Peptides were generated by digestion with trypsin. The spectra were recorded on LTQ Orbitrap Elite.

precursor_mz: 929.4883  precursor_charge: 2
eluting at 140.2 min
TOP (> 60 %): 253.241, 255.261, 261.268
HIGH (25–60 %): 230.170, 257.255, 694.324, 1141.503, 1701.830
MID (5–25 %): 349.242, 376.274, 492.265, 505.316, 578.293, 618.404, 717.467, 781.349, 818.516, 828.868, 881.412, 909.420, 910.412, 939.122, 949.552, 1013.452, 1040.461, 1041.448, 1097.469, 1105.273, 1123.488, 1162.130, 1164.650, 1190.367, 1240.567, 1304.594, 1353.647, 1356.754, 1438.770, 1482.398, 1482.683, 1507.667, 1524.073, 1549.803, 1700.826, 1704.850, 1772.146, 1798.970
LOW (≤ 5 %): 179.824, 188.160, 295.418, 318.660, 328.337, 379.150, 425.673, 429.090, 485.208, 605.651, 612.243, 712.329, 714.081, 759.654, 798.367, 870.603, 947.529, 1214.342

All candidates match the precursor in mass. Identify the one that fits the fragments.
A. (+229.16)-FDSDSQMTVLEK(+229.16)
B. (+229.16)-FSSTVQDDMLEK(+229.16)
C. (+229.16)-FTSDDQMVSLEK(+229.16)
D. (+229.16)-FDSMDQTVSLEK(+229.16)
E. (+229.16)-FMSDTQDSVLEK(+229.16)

Choose A, (+229.16)-FDSDSQMTVLEK(+229.16).

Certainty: very high
Assigned peaks:
230.170	tag ion
349.242	a(1)
376.274	y(1)
492.265	b(2)
505.316	y(2)
618.404	y(3)
694.324	b(4)
717.467	y(4)
781.349	b(5)
818.516	y(5)
881.412	a(6)
909.420	b(6)
949.552	y(6)
1040.461	b(7)
1123.488	b(8)-H2O
1141.503	b(8)
1164.650	y(8)
1240.567	b(9)
1353.647	b(10)
1482.683	b(11)